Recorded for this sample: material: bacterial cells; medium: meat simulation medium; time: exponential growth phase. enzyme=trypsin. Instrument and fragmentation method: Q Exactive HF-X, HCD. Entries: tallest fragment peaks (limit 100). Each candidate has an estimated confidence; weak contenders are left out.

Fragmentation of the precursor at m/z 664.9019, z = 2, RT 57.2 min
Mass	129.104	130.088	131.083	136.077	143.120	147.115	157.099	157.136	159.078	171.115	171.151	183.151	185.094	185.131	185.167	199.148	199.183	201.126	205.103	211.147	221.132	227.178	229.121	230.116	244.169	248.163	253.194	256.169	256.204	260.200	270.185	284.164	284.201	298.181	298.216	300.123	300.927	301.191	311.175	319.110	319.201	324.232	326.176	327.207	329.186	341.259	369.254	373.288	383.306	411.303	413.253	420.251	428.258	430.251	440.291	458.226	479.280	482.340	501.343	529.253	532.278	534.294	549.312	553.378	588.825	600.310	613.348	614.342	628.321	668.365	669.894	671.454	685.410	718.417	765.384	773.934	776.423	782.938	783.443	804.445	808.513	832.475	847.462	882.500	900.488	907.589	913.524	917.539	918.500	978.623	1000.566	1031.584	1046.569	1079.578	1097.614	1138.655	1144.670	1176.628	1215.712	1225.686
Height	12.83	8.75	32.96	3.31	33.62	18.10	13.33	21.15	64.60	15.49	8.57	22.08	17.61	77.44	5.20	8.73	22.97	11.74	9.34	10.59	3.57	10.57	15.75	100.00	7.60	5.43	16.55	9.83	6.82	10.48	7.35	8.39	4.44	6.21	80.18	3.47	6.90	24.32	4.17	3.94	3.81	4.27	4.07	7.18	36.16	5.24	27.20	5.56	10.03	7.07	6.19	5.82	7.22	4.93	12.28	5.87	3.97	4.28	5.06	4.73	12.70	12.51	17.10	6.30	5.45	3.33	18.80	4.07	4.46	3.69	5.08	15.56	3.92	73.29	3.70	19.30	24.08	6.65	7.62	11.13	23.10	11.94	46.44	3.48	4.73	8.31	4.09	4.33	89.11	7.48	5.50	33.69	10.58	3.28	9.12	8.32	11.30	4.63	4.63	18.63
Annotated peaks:
- y1, 147.115
- y2, 248.163
- y3, 319.201
- y4, 420.251
- y5, 534.294
- y7, 776.423
- y8, 847.462
- y9, 918.500
- y10, 1031.584
- y11, 1144.670
- y12, 1215.712
- b2, 185.131
- b3, 298.216
- b4, 411.303
- b5, 482.340
- b6, 553.378
- y1-H2O, 129.104
- y1-NH3, 130.088
- y3-H2O, 301.191
- y9-H2O, 900.488
- a2, 157.136
- a4, 383.306
- int IAA, 256.169
- int ALIA, 369.254
- int LENT, 458.226
Plausible peptides:
- IALIAALENTATK	secure, 99%
PTMs: none | Chemical formula: C59H105N15O19 | Error: +13.6 ppm | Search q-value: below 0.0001 | Protein: adenosylhomocysteine nucleosidase (KII88_01045, A0AB35FXN1) | Protein positions: 14-26